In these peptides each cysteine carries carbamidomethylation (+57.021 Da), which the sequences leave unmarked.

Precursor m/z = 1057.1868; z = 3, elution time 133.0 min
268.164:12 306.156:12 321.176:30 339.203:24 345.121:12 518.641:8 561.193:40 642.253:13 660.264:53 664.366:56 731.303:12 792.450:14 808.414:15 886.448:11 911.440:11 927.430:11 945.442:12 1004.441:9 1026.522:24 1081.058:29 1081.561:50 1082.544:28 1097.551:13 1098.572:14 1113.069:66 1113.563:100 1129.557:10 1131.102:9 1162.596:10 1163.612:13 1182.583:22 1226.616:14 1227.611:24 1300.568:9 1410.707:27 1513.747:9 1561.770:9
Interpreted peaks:
| m/z | ion |
|---|---|
| 1113.563 | y20^2+ 13C |
| 1113.069 | y20^2+ |
| 664.366 | y6 |
| 660.264 | internal PSCSEV |
| 1081.561 | y20-64^2+ 13C |
| 561.193 | internal PSCSE |
| 321.176 | y3 |
| 1081.058 | y20-64^2+ |
| 1410.707 | y13 |
| 1026.522 | y9 |
| 339.203 | internal PLQ |
| 792.450 | y7 |
| 1226.616 | y11 |
| 1097.551 | y10 |
| 268.164 | b3-18 |
| 345.121 | internal PSC |
| 945.442 | b9 |
| 927.430 | b9-18 |
| 1162.596 | y21^2+ |
Peptide: LTAPSCSEVPLQGYQQALEASM[Oxidation]KPFVSSK - fairly confident, 90%
Explained intensity: 71%; Backbone bonds with an ion: 9 of 28; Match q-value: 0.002; Species: Mus musculus; Precursor neutral mass: 3168.539 Da

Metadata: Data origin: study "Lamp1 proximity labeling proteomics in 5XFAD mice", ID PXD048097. Taxon: Mus musculus. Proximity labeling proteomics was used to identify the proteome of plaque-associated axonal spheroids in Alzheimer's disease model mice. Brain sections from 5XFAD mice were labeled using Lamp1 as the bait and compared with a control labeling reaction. Experimental condition: treatment: proximity labeling with Lamp1 bait. Digestion of the proteins employed trypsin. Recorded with HCD fragmentation (instrument: Q Exactive).